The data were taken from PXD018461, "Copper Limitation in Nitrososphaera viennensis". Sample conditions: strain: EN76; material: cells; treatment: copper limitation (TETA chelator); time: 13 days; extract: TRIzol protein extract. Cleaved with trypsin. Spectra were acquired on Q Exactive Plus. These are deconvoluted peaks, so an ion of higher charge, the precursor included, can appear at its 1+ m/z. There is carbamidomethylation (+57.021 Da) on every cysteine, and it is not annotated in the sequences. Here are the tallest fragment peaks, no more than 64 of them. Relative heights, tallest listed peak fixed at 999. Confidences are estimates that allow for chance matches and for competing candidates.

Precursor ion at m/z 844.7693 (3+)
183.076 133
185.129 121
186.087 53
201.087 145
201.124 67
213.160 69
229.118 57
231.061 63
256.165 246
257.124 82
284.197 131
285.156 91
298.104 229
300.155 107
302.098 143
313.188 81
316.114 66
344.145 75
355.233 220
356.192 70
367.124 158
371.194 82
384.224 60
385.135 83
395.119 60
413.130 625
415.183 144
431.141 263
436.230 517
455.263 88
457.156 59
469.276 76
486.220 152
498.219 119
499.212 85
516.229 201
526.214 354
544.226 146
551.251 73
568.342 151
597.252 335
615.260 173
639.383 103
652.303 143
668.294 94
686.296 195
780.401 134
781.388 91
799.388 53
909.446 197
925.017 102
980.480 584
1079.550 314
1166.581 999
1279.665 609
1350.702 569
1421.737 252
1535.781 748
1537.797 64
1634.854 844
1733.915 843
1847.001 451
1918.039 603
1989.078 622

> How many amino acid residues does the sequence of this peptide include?
Number of residues: 25.

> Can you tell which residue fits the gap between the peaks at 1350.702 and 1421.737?
Here the gap is 71.035, a match for alanine (A) with its residue mass of 71.037.

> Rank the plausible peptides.
EADDLAAIVVNAALSVAEKTDGGFR
Probability: 99%

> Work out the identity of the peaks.
b2-H2O at 183.08; internal LA at 185.13; internal NA at 186.09; b2 at 201.09; internal LS at 201.12; internal IV at 213.16; internal DL at 229.12; internal DD at 231.06; internal LAA at 256.17; internal NAA at 257.12; internal AIV at 284.20; internal VNA at 285.16; b3-H2O at 298.10; internal DLA at 300.16; internal ADD at 302.10; internal VVN at 313.19; b3 at 316.11; internal DDL at 344.15; internal AAIV at 355.23; internal VNAA at 356.19; internal DLAA at 371.19; internal VVNA at 384.22; b4-H2O at 413.13; internal ADDL at 415.18; b4 at 431.14; y4 at 436.23; a5 at 516.23; b5-H2O at 526.21; b5 at 544.23; y5 at 551.25; b6-H2O at 597.25; b6 at 615.26; y6 at 652.30; b7-H2O at 668.29; b7 at 686.30; y7 at 780.40; b8 at 799.39; y8 at 909.45; y9 at 980.48; y10 at 1079.55; y11 at 1166.58; y12 at 1279.67; y13 at 1350.70; y14 at 1421.74; y15 at 1535.78; y16 at 1634.85; y17 at 1733.92; y18 at 1847.00; y19 at 1918.04; y20 at 1989.08

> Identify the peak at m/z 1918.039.
The annotation at m/z 1918.039 is y19, which stands for the last 19 residues (AIVVNAALSVAEKTDGGFR), charge 1+.

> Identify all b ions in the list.
b2, b3, b4, b5, b6, b7 and b8.